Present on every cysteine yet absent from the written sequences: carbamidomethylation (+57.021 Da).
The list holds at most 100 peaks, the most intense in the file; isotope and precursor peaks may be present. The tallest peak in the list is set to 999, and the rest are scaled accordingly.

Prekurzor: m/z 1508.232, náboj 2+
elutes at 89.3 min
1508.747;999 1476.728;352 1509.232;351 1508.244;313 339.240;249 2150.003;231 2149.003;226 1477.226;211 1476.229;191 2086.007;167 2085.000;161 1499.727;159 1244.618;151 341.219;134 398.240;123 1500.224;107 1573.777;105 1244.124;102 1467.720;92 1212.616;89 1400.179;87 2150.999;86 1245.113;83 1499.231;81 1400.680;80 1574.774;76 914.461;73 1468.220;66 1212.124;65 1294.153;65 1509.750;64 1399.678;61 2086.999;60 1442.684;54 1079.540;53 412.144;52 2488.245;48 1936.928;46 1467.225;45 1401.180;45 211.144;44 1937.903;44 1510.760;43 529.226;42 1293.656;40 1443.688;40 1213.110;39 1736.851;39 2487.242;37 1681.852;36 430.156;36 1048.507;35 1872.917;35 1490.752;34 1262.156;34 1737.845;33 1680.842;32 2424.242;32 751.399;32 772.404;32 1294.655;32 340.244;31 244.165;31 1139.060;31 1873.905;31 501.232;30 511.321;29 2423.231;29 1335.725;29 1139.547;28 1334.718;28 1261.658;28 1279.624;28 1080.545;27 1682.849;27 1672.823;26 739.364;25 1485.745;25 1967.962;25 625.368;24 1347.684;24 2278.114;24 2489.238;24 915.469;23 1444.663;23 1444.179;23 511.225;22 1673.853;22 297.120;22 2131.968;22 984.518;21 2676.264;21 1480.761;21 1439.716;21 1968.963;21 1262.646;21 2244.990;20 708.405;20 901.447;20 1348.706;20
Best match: EGQDVPLKPDAEYPEWLFEM[Oxidation]NLGPPK
Confidence: almost certain, 99%
Runners-up: n/a
Molecular formula: C138H203N31O43S
Calculated monoisotopic mass: 3014.4372 Da
Backbone bonds with an ion: 16 of 25
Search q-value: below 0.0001
From protein: Large ribosomal subunit protein mL54 (MRPL54, Q6P161)
Protein positions: 80-105
Residues the ladder does not order: E1-D4, P6-L7, P9-D10, A11-E12, P14-E15, W16-L17, P25-K26
Ion assignments: internal PL (211.144), y2 (244.165), b3-H2O (297.120), internal PLK (339.240), internal PLK isotope (340.244), y3 (341.219), y4 (398.240), b4-H2O (412.144), b4 (430.156), a5 (501.232), b5-H2O (511.225), y5 (511.321), b5 (529.226), y6 (625.368), y7-CH4SO (708.405), b7 (739.364), y7 (772.404), y8 (901.447), y9-CH4SO (984.518), y9 (1048.507), b10 (1079.540), b10 isotope (1080.545), y19 2+ (1139.060), y21-CH4SO 2+ (1212.124), y21-CH4SO 2+ isotope (1212.616), y21-CH4SO 2+ 2nd isotope (1213.110), y21 2+ (1244.124), y21 2+ isotope (1244.618), y21 2+ 2nd isotope (1245.113), y22-CH4SO 2+ (1261.658), y22-CH4SO 2+ isotope (1262.156), b12 (1279.624), y22 2+ (1293.656), y22 2+ isotope (1294.153), y22 2+ 2nd isotope (1294.655), y11 (1347.684), b13 (1442.684), b13 isotope (1443.688), parent-CH4SO 2+ (1476.229), parent-CH4SO 2+ isotope (1476.728), parent-CH4SO 2+ 2nd isotope (1477.226), parent-H2O 2+ (1499.231), parent-H2O 2+ isotope (1499.727), parent-H2O 2+ 2nd isotope (1500.224), y13 (1573.777), y13 isotope (1574.774), y14 (1736.851), y14 isotope (1737.845), y16-CH4SO (1872.917), y16-CH4SO isotope (1873.905), y16 (1936.928), b17 (1967.962), b17 isotope (1968.963), y18-CH4SO (2085.000), y18-CH4SO isotope (2086.007), y18-CH4SO 2nd isotope (2086.999), y18-NH3 (2131.968), y18 (2149.003), y18 isotope (2150.003), y18 2nd isotope (2150.999), y21-CH4SO (2423.231), y21-CH4SO isotope (2424.242), y21 (2487.242), y21 isotope (2488.245), y21 2nd isotope (2489.238)

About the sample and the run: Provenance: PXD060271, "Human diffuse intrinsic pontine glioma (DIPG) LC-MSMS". The sample comes from Homo sapiens. Conditions of this sample: material: cells; extract: anti-Flag immunoprecipitation. Digestion enzyme: trypsin. Fragmentation: HCD; instrument: Q Exactive HF.